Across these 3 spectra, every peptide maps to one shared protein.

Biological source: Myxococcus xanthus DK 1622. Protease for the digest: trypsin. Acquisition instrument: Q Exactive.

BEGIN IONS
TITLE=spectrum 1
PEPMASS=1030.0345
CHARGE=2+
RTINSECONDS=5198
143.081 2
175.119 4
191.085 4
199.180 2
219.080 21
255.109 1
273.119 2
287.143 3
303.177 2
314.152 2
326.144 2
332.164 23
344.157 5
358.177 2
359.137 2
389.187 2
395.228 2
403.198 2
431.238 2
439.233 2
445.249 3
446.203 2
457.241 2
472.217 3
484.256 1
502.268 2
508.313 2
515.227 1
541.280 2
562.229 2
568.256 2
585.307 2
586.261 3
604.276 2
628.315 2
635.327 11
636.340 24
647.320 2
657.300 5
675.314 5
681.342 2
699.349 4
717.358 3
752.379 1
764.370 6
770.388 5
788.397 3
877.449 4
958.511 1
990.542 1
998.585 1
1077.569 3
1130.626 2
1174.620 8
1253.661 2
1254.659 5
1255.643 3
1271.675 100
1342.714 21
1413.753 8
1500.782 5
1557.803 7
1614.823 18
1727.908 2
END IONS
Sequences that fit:
1) SMLIGGSAAPPSLIEGFQQR 99%
Ions assigned:
143.08: internal-AA
175.12: y1
191.09: a2
219.08: b2
273.12: internal-GGSA
303.18: y2
314.15: b3-H2O
332.16: b3
395.23: internal-PPSL
431.24: y3
445.25: b4
484.26: b5-H2O
502.27: b5
508.31: internal-PPSLI
541.28: b6-H2O
628.32: b7-H2O
635.33: y5
636.34: y11(2+)
699.35: b8-H2O
717.36: b8
764.37: y6
770.39: b9-H2O
788.40: b9
877.45: y7
990.54: y8
1077.57: y9
1174.62: y10
1253.66: y11-H2O
1254.66: y11-NH3
1271.68: y11
1342.71: y12
1413.75: y13
1500.78: y14
1557.80: y15
1614.82: y16
1727.91: y17

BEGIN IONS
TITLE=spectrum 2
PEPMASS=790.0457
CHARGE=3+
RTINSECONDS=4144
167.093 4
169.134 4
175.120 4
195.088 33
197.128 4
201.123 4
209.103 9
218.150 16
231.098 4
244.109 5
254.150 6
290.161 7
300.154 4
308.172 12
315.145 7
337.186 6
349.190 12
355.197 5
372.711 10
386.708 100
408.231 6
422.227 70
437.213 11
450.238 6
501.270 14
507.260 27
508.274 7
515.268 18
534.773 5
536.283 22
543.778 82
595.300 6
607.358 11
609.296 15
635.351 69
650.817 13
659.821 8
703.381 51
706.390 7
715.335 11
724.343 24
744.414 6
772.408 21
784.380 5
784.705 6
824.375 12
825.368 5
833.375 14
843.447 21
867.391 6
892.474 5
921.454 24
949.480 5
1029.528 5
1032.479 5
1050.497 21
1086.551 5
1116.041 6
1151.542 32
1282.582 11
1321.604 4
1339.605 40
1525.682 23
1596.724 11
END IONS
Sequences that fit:
1) HGLEVVHAWGMTEMSPVGTMAK 99%
Ions assigned:
167.09: a2
169.13: internal-PV-CO
195.09: b2
197.13: internal-PV
201.12: y2-NH3
209.10: internal-HA
218.15: y2
231.10: internal-TE
244.11: internal-WG
254.15: internal-PVG
290.16: b3-H2O
300.15: internal-GLE
308.17: b3
315.15: internal-AWG
349.19: y3
355.20: internal-PVGT
386.71: b7(2+)
422.23: b8(2+)
437.21: b4
450.24: y4
507.26: y5
515.27: b9(2+)
534.77: b10-H2O(2+)
536.28: b5
543.78: b10(2+)
607.36: a6
609.30: b11(2+)
635.35: b6
650.82: b12-H2O(2+)
659.82: b12(2+)
703.38: y7
715.34: b13-H2O(2+)
724.34: b13(2+)
744.41: a7
772.41: b7
824.38: b15-H2O(2+)
833.38: b15(2+)
843.45: b8
867.39: y16(2+)
921.45: y9
1029.53: b9
1032.48: y10-H2O
1050.50: y10
1086.55: b10
1116.04: y21(2+)
1151.54: y11
1282.58: y12
1321.60: y13-H2O
1339.61: y13
1525.68: y14
1596.72: y15

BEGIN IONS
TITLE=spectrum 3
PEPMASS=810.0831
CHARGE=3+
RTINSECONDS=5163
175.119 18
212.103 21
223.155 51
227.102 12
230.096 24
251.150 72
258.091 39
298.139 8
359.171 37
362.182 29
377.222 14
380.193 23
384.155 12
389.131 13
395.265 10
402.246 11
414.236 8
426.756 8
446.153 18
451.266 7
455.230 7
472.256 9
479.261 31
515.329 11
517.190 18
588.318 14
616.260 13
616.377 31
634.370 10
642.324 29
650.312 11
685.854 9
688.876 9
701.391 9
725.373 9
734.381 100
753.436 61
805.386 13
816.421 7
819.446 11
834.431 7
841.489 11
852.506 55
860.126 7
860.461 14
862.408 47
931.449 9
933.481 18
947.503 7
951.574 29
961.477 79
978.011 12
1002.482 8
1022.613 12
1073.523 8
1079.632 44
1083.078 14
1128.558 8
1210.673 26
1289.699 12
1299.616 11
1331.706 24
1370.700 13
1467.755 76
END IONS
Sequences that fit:
1) HLEVYYGVPC(+57.02)MGAVVHTLNLR 99%
Ions assigned:
175.12: y1
223.16: a2
230.10: internal-PC(+57.02)-CO
251.15: b2
258.09: internal-PC(+57.02)
362.18: b3-H2O
377.22: y6(2+)
380.19: b3
384.16: internal-YYG
389.13: internal-PC(+57.02)M
402.25: y3
426.76: y7(2+)
446.15: internal-PC(+57.02)MG
451.27: a4
479.26: b4
515.33: y4
517.19: internal-PC(+57.02)MGA
616.26: internal-PC(+57.02)MGAV
616.38: y5
642.32: b5
685.85: y12(2+)
725.37: y13-H2O(2+)
734.38: y13(2+)
753.44: y6
805.39: b6
852.51: y7
862.41: b7
933.48: a8
951.57: y8
961.48: b8
1022.61: y9
1079.63: y10
1210.67: y11
1370.70: y12
1467.76: y13

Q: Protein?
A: Medium-chain fatty acid--CoA ligase (alkK, Q1CYM5).

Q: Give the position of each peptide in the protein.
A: HLEVYYGVPCMGAVVHTLNLR (78-98), SMLIGGSAAPPSLIEGFQQR (297-316), HGLEVVHAWGMTEMSPVGTMAK (317-338).

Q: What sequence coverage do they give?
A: They cover 12% of the protein, 63 of its 547 residues.